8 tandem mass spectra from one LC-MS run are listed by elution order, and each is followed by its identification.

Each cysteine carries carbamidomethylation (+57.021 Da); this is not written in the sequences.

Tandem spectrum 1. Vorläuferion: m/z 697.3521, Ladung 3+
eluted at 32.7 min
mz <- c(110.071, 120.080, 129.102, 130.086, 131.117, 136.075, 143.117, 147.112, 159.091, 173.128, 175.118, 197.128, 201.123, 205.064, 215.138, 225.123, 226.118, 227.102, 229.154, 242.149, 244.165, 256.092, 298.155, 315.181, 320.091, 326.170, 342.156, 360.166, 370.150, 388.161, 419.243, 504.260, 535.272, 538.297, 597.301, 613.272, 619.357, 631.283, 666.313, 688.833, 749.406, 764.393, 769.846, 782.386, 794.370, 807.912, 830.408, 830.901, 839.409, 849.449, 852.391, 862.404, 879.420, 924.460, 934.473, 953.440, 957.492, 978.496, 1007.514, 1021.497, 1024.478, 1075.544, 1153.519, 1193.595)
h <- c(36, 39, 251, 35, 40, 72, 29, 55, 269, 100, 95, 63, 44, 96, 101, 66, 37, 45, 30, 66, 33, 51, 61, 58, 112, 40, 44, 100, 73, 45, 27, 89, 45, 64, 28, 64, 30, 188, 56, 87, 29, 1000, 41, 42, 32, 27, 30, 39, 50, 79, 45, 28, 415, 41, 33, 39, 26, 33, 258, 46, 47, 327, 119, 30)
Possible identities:
* ELGLNDADIKNLM[Oxidation]EENKK (probable)
Modifications: oxidation on M13
Monoisotopic mass: 2089.0361 Da
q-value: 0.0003
Peak assignments: y_1-H2O = 129.102, a_2 = 215.138, b_2-H2O = 225.123, y_1 = 147.112, y_14²⁺ = 839.409, y_8 = 1021.497, y_13²⁺ = 782.386, y_16²⁺ = 924.460, y_14-NH3²⁺ = 830.901, y_1-NH3 = 130.086, y_6 = 794.370, y_14-H2O²⁺ = 830.408, y_8-CH4SO = 957.492
Apparently also in the isolation window: M[Oxidation]GDPETETVMLR (2+, m/z 697.82): y_1 = 175.118, b_2 = 205.064, b_3 = 320.091, y_3 = 419.243, y_5 = 619.357, y_7 = 849.449, y_8 = 978.496, y_9 = 1075.544

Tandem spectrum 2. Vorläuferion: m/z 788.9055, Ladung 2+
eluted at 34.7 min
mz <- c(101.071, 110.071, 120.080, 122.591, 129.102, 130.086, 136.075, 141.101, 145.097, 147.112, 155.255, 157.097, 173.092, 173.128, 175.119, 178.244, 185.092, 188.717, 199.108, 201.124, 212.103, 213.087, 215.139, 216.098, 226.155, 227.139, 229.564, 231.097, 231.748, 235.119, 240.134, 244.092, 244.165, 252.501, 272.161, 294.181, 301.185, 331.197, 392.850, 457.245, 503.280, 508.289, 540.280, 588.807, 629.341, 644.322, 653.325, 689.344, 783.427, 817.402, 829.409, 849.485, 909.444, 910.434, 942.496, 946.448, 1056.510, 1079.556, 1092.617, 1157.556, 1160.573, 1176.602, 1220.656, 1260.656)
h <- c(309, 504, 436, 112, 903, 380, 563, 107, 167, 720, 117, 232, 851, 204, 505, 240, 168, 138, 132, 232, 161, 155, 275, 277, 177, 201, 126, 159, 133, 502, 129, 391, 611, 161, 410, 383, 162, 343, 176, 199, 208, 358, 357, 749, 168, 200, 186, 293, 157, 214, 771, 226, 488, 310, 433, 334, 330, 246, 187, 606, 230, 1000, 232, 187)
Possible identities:
* TAVEPHIGEVSYFK (confident)
Modifications: none
Monoisotopic mass: 1575.7933 Da
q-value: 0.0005
Peak assignments: y_10 = 1176.602, y_1-H2O = 129.102, b_2 = 173.092, y_7 = 829.409, y_10²⁺ = 588.807, y_1 = 147.112, a_3 = 244.165, immonium Y = 136.075, immonium H = 110.071, int(PH) = 235.119, immonium F = 120.080, y_8 = 942.496, b_3 = 272.161, y_2 = 294.181, y_1-NH3 = 130.086, y_9²⁺ = 540.280, y_9 = 1079.556, y_11-H2O²⁺ = 644.322, y_3 = 457.245, y_11²⁺ = 653.325, a_2 = 145.097

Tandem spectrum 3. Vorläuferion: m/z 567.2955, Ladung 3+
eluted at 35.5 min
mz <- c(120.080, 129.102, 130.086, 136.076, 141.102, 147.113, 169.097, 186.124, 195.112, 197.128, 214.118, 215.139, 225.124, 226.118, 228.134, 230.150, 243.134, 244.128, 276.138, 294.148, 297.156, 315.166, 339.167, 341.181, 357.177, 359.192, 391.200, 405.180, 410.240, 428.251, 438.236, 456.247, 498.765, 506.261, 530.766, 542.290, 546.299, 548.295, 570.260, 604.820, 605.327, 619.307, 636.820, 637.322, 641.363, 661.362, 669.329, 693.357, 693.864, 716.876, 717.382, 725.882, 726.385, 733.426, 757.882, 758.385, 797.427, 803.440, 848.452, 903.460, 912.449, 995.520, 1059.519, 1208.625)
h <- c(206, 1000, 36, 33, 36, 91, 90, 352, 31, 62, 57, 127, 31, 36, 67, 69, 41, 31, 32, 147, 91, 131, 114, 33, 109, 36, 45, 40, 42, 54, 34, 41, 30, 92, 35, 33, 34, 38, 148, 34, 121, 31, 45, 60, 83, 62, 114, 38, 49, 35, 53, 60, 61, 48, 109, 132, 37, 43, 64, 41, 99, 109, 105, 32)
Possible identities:
* GKEINVFDKVFEM[Oxidation]K (confident)
Modifications: oxidation on M13
Monoisotopic mass: 1698.8651 Da
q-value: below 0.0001
Peak assignments: y_1-H2O = 129.102, b_2 = 186.124, immonium F = 120.080, y_4 = 570.260, y_2 = 294.148, y_12²⁺ M+1 = 758.385, b_3 = 315.166, y_5-CH4SO = 605.327, int(EIN-H2O) = 339.167, y_5 = 669.329, y_12²⁺ = 757.882, int(EIN) = 357.177, y_8-CH4SO = 995.520, y_8 = 1059.519, y_7 = 912.449, y_4-CH4SO = 506.261, b_3-H2O = 297.156, y_1 = 147.113, b_2-NH3 = 169.097, b_6 = 641.363, y_2-CH4SO = 230.150, y_7-CH4SO = 848.452, y_11-CH4SO²⁺ = 661.362, y_12-CH4SO²⁺ M+1 = 726.385, y_10²⁺ M+1 = 637.322, y_12-CH4SO²⁺ = 725.882, b_4 = 428.251, y_11²⁺ M+1 = 693.864, y_6-CH4SO = 733.426, y_10²⁺ = 636.820, int(FDK) = 391.200, b_4-H2O = 410.240, int(EINV) = 456.247, b_8 = 903.460, y_3-H2O = 405.180, y_11²⁺ = 693.357, y_6 = 797.427, y_3-CH4SO = 359.192, y_1-NH3 = 130.086, y_10-CH4SO²⁺ = 604.820, b_5 = 542.290, y_10-CH4SO = 1208.625, y_2-H2O = 276.138

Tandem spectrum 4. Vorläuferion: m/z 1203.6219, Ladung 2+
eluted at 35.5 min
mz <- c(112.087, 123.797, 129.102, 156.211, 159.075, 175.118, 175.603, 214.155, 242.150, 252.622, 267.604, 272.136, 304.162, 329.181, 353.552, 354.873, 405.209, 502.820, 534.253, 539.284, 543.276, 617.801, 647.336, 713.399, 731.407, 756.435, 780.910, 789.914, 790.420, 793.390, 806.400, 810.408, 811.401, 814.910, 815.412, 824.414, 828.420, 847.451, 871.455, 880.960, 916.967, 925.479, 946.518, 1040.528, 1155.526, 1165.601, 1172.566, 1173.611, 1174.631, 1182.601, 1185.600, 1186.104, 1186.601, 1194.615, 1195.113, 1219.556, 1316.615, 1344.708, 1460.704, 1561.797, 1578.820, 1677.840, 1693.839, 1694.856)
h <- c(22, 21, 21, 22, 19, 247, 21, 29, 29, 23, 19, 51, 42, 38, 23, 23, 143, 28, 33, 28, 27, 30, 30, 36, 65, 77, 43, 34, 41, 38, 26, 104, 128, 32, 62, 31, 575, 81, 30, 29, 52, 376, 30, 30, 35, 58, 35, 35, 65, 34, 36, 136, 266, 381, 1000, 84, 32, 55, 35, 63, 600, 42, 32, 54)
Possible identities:
* QLSLDRDPHGNVQVSLIETER (confident)
Modifications: none
Monoisotopic mass: 2405.2299 Da
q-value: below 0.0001
Peak assignments: precursor-NH3²⁺ = 1195.113, y_14 = 1578.820, b_7 = 828.420, precursor-H2O²⁺ = 1194.615, b_8 = 925.479, y_1 = 175.118, y_3 = 405.209, b_7-NH3 = 811.401, b_7-H2O = 810.408, y_7 = 847.451, y_14-NH3 = 1561.797, b_15-H2O²⁺ M+1 = 815.412, y_12 = 1344.708, y_15 M+1 = 1694.856, y_16-NH3²⁺ = 916.967, int(DR) = 272.136, y_14-H2O²⁺ = 780.910, y_2 = 304.162, y_14²⁺ M+1 = 790.420, b_3 = 329.181, b_6 = 713.399, y_14²⁺ = 789.914, y_4 = 534.253, y_15 = 1693.839, b_15-H2O²⁺ = 814.910, y_5 = 647.336, b_16-H2O²⁺ = 871.455, y_8 = 946.518, a_2 = 214.155, b_2 = 242.150, b_5-H2O = 539.284, immonium R-NH3 = 112.087

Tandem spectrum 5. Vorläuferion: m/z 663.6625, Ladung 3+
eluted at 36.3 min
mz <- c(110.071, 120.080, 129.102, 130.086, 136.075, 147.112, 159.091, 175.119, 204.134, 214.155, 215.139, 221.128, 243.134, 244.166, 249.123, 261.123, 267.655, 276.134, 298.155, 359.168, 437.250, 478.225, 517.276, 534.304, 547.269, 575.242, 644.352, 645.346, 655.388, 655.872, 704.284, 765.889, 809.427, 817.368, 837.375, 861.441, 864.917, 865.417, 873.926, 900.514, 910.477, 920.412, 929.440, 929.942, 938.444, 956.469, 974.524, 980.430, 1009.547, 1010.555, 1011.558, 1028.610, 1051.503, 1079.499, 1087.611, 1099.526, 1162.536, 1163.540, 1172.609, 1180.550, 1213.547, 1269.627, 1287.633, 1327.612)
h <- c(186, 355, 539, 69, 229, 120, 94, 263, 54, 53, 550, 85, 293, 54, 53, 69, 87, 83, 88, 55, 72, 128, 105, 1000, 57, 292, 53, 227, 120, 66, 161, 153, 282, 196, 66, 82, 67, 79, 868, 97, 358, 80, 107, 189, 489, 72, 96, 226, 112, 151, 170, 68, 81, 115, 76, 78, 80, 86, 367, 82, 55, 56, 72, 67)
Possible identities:
* IESESRNYVTFEPYVR (probable)
Modifications: none
Monoisotopic mass: 1987.9640 Da
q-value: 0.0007
Peak assignments: y_4 = 534.304, y_14²⁺ = 873.926, a_2 = 215.139, y_15²⁺ = 938.444, immonium F = 120.080, b_2 = 243.134, y_1 = 175.119, immonium Y = 136.075, y_15-NH3²⁺ = 929.942, y_12²⁺ = 765.889, int(NYVT) = 478.225, y_15-H2O²⁺ = 929.440, y_4-NH3 = 517.276, y_4²⁺ = 267.655, b_10-NH3 M+1 = 1163.540, int(TF-CO) = 221.128, b_10-NH3 = 1162.536, y_14-NH3²⁺ = 865.417, y_10 = 1287.633, y_3 = 437.250, int(PY) = 261.123, y_14-H2O²⁺ = 864.917, y_10-H2O = 1269.627, int(TF) = 249.123

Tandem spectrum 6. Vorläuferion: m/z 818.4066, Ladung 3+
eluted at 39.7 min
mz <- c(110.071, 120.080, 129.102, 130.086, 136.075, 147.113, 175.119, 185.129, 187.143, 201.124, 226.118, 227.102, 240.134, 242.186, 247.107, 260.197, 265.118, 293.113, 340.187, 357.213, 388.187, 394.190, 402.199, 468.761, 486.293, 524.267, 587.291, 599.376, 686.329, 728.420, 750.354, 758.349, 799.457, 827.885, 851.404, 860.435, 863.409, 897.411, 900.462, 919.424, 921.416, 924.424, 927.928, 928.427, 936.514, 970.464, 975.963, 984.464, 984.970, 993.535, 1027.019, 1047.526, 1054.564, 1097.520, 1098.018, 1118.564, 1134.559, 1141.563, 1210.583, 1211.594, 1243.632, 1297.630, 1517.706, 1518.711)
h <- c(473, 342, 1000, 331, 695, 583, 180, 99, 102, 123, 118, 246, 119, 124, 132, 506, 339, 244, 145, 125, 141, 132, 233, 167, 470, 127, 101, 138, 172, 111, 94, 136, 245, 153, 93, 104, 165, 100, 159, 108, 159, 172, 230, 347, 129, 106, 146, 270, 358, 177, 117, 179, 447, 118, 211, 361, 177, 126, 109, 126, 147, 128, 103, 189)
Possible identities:
* KSADHFTLFYSYGHAELPEIK (confident)
Modifications: none
Monoisotopic mass: 2452.2063 Da
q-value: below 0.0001
Peak assignments: y_1-H2O = 129.102, immonium Y = 136.075, y_1 = 147.113, y_2 = 260.197, immonium H = 110.071, y_4 = 486.293, b_17²⁺ M+1 = 984.970, b_16²⁺ M+1 = 928.427, immonium F = 120.080, y_1-NH3 = 130.086, b_17²⁺ = 984.464, int(PE) = 227.102, y_7 = 799.457, b_4 = 402.199, b_16²⁺ = 927.928, b_19²⁺ M+1 = 1098.018, b_13 M+1 = 1518.711, b_9 = 1047.526, y_9 = 993.535, b_6 = 686.329, y_8²⁺ = 468.761, b_15²⁺ = 863.409, b_8 = 900.462, b_14²⁺ = 827.885, y_11 = 1243.632, b_17-NH3²⁺ = 975.963, int(ELP) = 340.187, y_5 = 599.376, b_7²⁺ = 394.190, y_8 = 936.514, b_11 = 1297.630, b_9²⁺ = 524.267, b_10 M+1 = 1211.594, y_2-H2O = 242.186, b_19²⁺ = 1097.520, y_6 = 728.420, b_10 = 1210.583, b_13 = 1517.706, b_13-H2O²⁺ = 750.354

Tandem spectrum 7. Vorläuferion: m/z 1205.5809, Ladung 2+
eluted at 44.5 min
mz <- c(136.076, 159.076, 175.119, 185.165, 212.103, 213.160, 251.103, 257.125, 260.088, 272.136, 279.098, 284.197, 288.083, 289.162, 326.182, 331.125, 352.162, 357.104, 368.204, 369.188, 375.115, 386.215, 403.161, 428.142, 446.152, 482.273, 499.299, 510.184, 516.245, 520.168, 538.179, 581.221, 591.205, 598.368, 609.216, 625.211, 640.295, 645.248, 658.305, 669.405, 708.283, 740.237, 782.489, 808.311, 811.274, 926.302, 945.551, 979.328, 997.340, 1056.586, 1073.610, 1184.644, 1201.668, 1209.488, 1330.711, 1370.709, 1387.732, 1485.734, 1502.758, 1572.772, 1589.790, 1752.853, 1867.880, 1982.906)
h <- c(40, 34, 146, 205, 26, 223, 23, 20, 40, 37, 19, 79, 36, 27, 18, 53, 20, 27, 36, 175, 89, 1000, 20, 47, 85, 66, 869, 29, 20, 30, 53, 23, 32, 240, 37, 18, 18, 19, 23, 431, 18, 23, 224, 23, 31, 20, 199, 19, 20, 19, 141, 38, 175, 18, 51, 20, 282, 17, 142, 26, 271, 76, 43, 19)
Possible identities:
* IVASGDDYSDGEQQYLAVLPNR (confident)
Modifications: none
Monoisotopic mass: 2409.1448 Da
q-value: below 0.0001
Peak assignments: y_3 = 386.215, y_4 = 499.299, y_6 = 669.405, y_12 = 1387.732, y_14 = 1589.790, y_5 = 598.368, y_7 = 782.489, b_2 = 213.160, a_2 = 185.165, y_8 = 945.551, y_3-NH3 = 369.188, y_10 = 1201.668, y_1 = 175.119, y_13 = 1502.758, y_9 = 1073.610, int(SGDD) = 375.115, b_3 = 284.197, y_15 = 1752.853, y_4-NH3 = 482.273, int(ASGD) = 331.125, y_11 = 1330.711, y_16 = 1867.880, immonium Y = 136.076, int(SGD) = 260.088, y_10-NH3 = 1184.644, y_2-NH3 = 272.136, y_3-H2O = 368.204, int(GDD) = 288.083, int(AS) = 159.076, y_2 = 289.162, y_14-NH3 = 1572.772, int(PN) = 212.103, b_7 = 658.305, int(YS) = 251.103, y_12-NH3 = 1370.709, int(QQ) = 257.125, y_17 = 1982.906, int(DY) = 279.098, y_9-NH3 = 1056.586, b_7-H2O = 640.295, b_12 = 1209.488, y_13-NH3 = 1485.734

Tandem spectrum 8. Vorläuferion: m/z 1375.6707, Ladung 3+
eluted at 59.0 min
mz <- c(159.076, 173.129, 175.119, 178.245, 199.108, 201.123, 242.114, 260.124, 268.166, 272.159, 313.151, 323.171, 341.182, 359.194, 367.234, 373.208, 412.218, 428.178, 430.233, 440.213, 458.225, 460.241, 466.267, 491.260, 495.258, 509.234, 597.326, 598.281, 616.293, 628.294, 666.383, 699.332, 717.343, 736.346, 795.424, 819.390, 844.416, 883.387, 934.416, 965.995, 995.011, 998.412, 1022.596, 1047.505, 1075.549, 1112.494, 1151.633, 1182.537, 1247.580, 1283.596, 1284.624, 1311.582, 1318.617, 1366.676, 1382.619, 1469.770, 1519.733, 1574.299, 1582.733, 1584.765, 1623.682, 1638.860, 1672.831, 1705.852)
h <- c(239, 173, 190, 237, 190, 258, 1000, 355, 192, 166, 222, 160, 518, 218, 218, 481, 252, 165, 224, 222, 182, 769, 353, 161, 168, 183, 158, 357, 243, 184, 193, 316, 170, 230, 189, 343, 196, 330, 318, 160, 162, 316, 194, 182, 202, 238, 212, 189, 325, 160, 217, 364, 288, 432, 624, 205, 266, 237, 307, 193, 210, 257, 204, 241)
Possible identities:
* SATVADATPTPAVVTEKVEANTEFISIAEAIDM[Oxidation]FESPEK (probable)
Modifications: oxidation on M33
Monoisotopic mass: 4124.0035 Da
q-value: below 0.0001
Peak assignments: b_3-H2O = 242.114, y_4 = 460.241, y_12 = 1382.619, b_4-H2O = 341.182, y_3 = 373.208, y_11 = 1311.582, b_7-H2O = 598.281, b_3 = 260.124, int(PTPAV) = 466.267, y_7-CH4SO = 819.390, y_7 = 883.387, y_11-CH4SO = 1247.580, y_8-CH4SO = 934.416, b_8-H2O = 699.332, y_8 = 998.412, y_14 = 1582.733, y_12-CH4SO = 1318.617, int(TV) = 201.123, b_5-H2O = 412.218, b_7 = 616.293, b_2 = 159.076, y_6 = 736.346, b_5 = 430.233, b_4 = 359.194, int(PAVV) = 367.234, int(PAV) = 268.166, int(TP) = 199.108, y_10 = 1182.537, y_9-CH4SO = 1047.505, int(TV-CO) = 173.129, b_8 = 717.343, int(ATV) = 272.159, int(PAVVTE) = 597.326

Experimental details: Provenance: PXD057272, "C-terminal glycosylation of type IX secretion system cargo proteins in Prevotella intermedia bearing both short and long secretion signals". The sample comes from Prevotella intermedia ATCC 25611 = DSM 20706. Experimental condition: strain: ATCC 25611; medium: brain-heart infusion and tryptic soy broth with hemin, vitamin K and cysteine; time: 24 h growth. The digestion used trypsin. Spectrometer: Orbitrap Fusion Lumos.